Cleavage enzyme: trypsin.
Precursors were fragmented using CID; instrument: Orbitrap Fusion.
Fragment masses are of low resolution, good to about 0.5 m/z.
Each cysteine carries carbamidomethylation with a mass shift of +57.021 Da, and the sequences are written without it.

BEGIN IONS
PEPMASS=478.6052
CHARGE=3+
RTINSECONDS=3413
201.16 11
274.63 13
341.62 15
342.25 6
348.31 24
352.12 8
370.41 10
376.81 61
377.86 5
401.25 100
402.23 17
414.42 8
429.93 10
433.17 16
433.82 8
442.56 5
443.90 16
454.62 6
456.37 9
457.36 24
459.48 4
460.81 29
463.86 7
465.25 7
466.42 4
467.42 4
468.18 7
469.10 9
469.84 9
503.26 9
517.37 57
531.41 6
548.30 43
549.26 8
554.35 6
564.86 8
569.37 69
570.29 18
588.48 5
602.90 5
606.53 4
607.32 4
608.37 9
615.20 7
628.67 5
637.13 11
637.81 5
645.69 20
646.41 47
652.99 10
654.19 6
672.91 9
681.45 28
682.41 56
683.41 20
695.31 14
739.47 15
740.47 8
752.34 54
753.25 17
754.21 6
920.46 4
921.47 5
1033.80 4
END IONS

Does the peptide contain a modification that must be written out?
Yes, as follows: oxidation on M9.

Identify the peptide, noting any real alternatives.
KVIDLIGFM(+15.99)PER
Confidence: very high

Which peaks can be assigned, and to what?
y3	401.25
y3^2	201.16
y4	548.30
y4^2	274.63
y5	695.31
y5^2	348.31
y6	752.34
y6^2	376.81
y7^2	433.17
b4	456.37
b5	569.37
b6	682.41
b6^2	341.62
b7	739.47
b7^2	370.41
b8^2	443.90
b9^2	517.37
y3 iso1	402.23
y4 iso1	549.26
b5 iso1	570.29
b6 iso1	683.41
b7 iso1	740.47
y6 iso1	753.25

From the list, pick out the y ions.
y3, y4, y5, y6 and y7.